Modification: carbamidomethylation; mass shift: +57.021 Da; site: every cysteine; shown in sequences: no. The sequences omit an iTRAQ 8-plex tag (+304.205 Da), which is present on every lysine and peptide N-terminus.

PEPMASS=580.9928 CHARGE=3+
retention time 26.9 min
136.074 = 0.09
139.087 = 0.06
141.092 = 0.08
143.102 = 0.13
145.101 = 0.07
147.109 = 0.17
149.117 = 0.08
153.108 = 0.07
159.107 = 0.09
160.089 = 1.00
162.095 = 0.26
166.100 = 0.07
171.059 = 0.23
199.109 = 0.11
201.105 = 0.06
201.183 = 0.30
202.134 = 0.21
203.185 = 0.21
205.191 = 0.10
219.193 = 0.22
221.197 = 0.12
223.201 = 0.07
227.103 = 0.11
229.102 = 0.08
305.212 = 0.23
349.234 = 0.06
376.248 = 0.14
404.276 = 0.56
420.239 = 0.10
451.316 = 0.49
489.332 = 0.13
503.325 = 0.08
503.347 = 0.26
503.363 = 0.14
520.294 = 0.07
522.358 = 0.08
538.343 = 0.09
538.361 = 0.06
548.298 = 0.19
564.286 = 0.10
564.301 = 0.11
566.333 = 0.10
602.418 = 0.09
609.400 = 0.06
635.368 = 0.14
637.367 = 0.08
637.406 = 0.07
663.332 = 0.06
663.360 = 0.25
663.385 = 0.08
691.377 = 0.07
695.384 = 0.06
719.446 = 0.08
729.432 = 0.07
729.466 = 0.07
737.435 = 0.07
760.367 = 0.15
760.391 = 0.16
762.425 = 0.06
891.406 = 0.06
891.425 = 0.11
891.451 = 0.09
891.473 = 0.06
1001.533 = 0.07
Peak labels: 451.316 -> y1; 522.358 -> y2; 737.435 -> y4; 420.239 -> b1; 564.286 -> b3; 663.360 -> b4; 891.451 -> b6; 719.446 -> y4-18; 635.368 -> a4; 305.212 -> whole tag
Peptide call: DSGVPMLQSAK
Confidence: strong, 90%
Competing matches: none
Molecular formula: C61[13C]14H129N19[15N]2O23S
Calculated mass: 1739.9701 Da
Bond coverage: 7 of 10
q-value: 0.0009
From protein: Protocadherin-19 (Pcdh19, Q80TF3)
Organism: Mus musculus
Measured neutral mass: 1739.957 Da

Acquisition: Species sampled: Mus musculus. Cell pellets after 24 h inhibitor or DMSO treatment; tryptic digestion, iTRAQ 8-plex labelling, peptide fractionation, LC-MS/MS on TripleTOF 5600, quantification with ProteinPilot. Sample conditions: material: cultured fibroblast cells; time: 24 h treatment; medium: DMEM with 10% fetal bovine serum; mixed in run: normal NIH-3T3 and Ras-transformed NIH-3T3 cells treated with vehicle (DMSO), geldanamycin, PU-H71 or pochoxime A. Digestion enzyme: trypsin. What were the spectra measured on? TripleTOF 5600.